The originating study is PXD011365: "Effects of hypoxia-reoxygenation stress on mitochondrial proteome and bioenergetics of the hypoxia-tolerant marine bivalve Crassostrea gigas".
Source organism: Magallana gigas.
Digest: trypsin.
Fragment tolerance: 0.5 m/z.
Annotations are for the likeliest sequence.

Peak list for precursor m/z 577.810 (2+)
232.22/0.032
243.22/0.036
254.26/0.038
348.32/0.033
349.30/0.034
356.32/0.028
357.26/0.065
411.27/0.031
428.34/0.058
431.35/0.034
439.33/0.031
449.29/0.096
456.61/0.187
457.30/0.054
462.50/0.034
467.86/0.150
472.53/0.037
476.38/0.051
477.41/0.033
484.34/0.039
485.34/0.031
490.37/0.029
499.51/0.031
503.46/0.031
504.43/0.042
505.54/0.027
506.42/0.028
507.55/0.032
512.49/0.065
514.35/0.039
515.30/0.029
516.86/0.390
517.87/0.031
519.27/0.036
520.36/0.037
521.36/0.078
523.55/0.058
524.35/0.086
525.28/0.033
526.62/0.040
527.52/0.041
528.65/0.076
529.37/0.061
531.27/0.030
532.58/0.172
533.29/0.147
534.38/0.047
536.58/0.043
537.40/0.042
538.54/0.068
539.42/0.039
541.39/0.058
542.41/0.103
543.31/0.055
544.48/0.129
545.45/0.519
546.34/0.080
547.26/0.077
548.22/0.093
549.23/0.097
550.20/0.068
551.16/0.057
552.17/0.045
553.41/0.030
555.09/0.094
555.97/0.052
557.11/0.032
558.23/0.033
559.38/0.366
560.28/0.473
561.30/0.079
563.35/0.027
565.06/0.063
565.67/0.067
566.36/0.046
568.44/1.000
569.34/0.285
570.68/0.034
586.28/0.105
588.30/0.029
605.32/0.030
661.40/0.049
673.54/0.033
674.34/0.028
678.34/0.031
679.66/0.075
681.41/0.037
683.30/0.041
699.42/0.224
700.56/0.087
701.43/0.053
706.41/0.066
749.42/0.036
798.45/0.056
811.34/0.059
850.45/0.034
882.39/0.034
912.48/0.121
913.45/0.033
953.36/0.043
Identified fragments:
449.29  y4
586.28  y5 +H
699.42  y6 +L
798.45  y7 +V
912.48  y8 +N
243.22  b2 +LE
357.26  b3 +N
706.41  b6 +VLH
681.41  y6-H2O
439.33  b4-NH3
568.44  precursor-H2O++
700.56  y6 iso1
913.45  y8 iso1
Plausible peptides:
#1 LENVLHTNSK, almost certain
Modified residues: none | Elemental formula: C49H83N15O17 | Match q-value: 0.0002 | Observed mass: 1153.605 Da | Order not fixed by the main ion series: L1-E2, T7-K10